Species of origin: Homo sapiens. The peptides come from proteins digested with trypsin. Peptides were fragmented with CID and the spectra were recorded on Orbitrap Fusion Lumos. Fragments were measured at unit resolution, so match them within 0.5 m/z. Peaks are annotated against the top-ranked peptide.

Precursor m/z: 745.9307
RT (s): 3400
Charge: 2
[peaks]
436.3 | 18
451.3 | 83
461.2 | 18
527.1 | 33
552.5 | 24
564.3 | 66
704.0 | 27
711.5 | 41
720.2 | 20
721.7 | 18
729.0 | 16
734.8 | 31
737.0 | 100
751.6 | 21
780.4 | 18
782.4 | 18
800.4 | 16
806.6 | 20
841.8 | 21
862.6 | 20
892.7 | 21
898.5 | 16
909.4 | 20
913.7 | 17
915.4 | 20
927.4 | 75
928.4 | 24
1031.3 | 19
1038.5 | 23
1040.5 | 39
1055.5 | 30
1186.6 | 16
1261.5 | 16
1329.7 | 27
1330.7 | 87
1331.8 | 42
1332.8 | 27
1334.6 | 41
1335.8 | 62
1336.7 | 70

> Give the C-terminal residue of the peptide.
Lysine, written K.

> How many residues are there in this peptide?
Residue count: 7.

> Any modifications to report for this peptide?
Yes. Mods: a TMTpro tag on the N-terminus and a TMTpro tag on K7.

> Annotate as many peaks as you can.
y1	451.3
y3	711.5
y6	1055.5
b1	436.3
b4	780.4
b6	1040.5
y6-NH3	1038.5
y2 or b2	564.3
b5-H2O or y5-H2O	909.4
y5 or b5	927.4
parent-H2O++	737.0

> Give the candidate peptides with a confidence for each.
(+304.21)-MQSEFIK(+304.21) (90%)

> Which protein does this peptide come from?
Protein kintoun (DNAAF2, Q9NVR5), residues 750 to 756.

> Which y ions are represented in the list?
y1, y3 and y6.